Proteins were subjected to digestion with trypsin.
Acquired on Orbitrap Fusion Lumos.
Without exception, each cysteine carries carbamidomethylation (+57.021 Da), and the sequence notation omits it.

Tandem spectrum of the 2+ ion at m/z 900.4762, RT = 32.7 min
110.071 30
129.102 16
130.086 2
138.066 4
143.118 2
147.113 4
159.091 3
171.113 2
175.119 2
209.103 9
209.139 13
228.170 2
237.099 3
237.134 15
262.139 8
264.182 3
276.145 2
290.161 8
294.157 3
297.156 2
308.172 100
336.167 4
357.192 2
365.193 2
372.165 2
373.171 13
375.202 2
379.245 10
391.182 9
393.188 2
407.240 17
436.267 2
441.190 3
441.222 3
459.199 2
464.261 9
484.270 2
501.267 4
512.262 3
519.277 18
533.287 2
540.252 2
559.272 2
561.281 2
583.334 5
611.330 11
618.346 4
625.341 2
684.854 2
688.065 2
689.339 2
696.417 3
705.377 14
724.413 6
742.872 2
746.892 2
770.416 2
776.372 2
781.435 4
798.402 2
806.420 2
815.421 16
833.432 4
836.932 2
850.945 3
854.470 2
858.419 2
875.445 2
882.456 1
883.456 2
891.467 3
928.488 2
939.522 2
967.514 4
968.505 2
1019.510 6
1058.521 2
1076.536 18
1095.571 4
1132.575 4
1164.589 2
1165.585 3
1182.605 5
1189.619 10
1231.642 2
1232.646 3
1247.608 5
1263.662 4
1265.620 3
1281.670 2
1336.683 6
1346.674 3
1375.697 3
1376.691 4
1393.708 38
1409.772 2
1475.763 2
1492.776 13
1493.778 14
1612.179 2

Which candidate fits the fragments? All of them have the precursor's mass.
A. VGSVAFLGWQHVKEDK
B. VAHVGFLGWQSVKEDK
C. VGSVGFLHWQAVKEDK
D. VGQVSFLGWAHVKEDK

Chosen: B (VAHVGFLGWQSVKEDK).

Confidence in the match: high
Fragment ions: 110.07: H immonium, 129.10: y1-H2O+, 130.09: y1-NH3+, 143.12: a2+, 147.11: y1+, 159.09: W immonium, 171.11: b2+, 209.10: int. AH, 209.14: int. HV-CO, 228.17: int. VK, 237.13: int. HV, 262.14: y2+, 290.16: b3-H2O+, 294.16: int. HVG, 308.17: b3+, 357.19: int. LGW, 365.19: int. AHVG, 372.17: int. GWQ, 373.17: y3-H2O+, 375.20: int. GFLG, 379.25: a4+, 391.18: y3+, 407.24: b4+, 436.27: a5+, 441.22: int. HVGF, 459.20: int. GWQS, 464.26: b5+, 501.27: y4-H2O+, 519.28: y4+, 583.33: a6+, 611.33: b6+, 618.35: y5+, 696.42: a7+, 705.38: y6+, 724.41: b7+, 746.89: y13++, 781.44: b8+, 806.42: y14-H2O++, 815.42: y14++, 833.43: y7+, 850.95: y15++, 891.47: parent-H2O++, 939.52: a9+, 967.51: b9+, 1019.51: y8+, 1058.52: y9-H2O+, 1076.54: y9+, 1095.57: b10+, 1164.59: b11-H2O+, 1165.59: b11-NH3+, 1182.61: b11+, 1189.62: y10+, 1263.66: b12-H2O+, 1281.67: b12+, 1336.68: y11+, 1375.70: y12-H2O+, 1376.69: y12-NH3+, 1393.71: y12+, 1409.77: b13+, 1475.76: y13-NH3+, 1492.78: y13+, 1493.78: y13+ isotope